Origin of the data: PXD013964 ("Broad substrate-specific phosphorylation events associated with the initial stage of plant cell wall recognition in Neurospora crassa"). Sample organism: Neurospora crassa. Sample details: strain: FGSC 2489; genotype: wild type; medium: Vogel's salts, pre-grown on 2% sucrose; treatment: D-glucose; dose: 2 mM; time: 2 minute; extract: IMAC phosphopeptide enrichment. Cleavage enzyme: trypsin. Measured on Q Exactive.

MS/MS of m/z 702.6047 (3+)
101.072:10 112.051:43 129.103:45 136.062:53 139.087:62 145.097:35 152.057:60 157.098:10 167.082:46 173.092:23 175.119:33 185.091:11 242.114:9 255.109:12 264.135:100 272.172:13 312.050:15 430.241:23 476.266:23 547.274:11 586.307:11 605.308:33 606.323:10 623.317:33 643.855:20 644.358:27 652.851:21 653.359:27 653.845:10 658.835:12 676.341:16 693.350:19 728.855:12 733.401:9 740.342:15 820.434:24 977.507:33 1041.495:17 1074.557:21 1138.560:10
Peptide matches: {"TAS[+79.9663]NAS[+79.9663]AGAES[+79.9663]VSKEGMIR": "85%", "T[+79.9663]ASNAS[+79.9663]AGAES[+79.9663]VSKEGMIR": "5%"}
The site of the modification is ambiguous.
Calculated monoisotopic mass: 2104.7939 Da; Precursor mass error: -0.8 ppm; From protein: Rho GTPase activator (NCU00196, U9W393); Protein's organism: Neurospora crassa; Order not shown by the fragments: T1-A2, S3-V12, G16-I18
Explained peaks, taking the likeliest candidate: 145.097 a2, 623.317 y12-H3PO4^2+, 175.119 y1, 605.308 y5, 820.434 y7, 476.266 y4, 173.092 b2, 658.835 y13-H3PO4^2+, 242.114 b3-H3PO4, 733.401 y6